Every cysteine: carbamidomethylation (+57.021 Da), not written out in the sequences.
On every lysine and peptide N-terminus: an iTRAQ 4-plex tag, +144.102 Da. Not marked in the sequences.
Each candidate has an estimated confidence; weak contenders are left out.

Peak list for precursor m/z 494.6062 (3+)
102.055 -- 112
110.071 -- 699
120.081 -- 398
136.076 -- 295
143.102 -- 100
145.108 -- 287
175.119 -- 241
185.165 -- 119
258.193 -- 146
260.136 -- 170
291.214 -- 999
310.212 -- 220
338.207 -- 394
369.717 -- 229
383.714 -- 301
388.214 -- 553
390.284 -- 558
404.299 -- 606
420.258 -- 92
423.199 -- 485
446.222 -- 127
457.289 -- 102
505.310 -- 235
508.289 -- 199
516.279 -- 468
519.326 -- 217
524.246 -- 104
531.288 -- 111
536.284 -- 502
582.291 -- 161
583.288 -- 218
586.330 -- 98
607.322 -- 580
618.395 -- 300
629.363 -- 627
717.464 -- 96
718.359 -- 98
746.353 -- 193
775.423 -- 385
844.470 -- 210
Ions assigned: y1 (291.214), y2 (404.299), y3 (519.326), b1 (260.136), b2 (423.199), b3 (536.284), b4 (607.322), a3 (508.289), immonium E (102.055), immonium Y (136.076), cleaved tag (145.108)
Likeliest peptide: DYIALNEDLK (fair, 70%) or DYLALNEDLK (speculative, 30%)
Mass alone cannot separate the I and L versions.

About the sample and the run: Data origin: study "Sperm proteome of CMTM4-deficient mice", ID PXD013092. This sample is of Mus musculus origin. Sample details: material: sperm; itraq mix: Cmtm4 knockout and wild type. The digesting enzyme was trypsin. The peptides were measured on Q Exactive.